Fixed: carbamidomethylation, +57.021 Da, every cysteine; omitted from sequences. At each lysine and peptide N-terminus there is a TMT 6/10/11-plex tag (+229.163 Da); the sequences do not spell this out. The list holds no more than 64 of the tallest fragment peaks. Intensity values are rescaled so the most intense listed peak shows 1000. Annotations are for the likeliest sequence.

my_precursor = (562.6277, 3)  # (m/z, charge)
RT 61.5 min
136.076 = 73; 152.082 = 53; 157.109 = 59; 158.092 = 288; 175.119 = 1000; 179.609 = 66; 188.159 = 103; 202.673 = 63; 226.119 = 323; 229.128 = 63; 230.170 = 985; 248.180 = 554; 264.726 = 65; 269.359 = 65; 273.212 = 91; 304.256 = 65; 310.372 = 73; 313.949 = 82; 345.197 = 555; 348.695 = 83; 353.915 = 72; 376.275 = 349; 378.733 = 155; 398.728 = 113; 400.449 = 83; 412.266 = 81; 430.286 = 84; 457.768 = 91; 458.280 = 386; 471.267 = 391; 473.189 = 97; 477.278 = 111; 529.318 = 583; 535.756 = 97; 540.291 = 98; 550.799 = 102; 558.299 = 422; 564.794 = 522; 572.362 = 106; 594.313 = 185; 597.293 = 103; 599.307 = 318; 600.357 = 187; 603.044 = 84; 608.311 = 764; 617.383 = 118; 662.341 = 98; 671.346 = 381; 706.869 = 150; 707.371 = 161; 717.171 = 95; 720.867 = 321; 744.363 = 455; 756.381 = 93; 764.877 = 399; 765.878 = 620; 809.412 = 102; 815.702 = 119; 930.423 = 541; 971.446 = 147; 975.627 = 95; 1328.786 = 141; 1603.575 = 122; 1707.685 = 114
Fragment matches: {"175.12": "y1", "471.27": "y4", "558.30": "y5", "744.36": "y7", "930.42": "y9", "671.35": "y13^2", "345.20": "b1", "458.28": "b2", "529.32": "b3", "600.36": "b4", "378.73": "b5^2", "564.79": "b9^2", "608.31": "b10^2", "720.87": "b12^2", "756.38": "b13^2", "157.11": "y1-H2O", "158.09": "y1-NH3", "229.13": "y2-NH3", "540.29": "y5-H2O", "662.34": "y13-H2O^2", "398.73": "b6-NH3^2", "599.31": "b10-H2O^2", "430.29": "a2", "572.36": "a4", "226.12": "PQ internal", "412.27": "LAAR internal", "230.17": "intact tag"}
Shortlist:
- DLAARGEGESPQAR, 99%
Molecular formula: C66[13C]4H117N22[15N]O25
Theoretical neutral mass: 1684.8696 Da
Matched intensity: 64%
Protein match: Vinculin (VCL, P18206)
Location: 557-570
Neutral mass: 1684.861 Da
Specificity: one end was not made by the enzyme

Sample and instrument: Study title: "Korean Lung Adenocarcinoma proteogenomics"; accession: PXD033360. Sample organism: Homo sapiens. Sample details: material: lung tissue; clinical group: never-smoker lung adenocarcinoma without EGFR or ALK alteration; extract: tryptic peptides, high-pH reversed-phase fraction, global proteome; fraction: 12. Peptides were produced with trypsin as the protease. For these measurements the instrument was Q Exactive and fragmentation was done by HCD.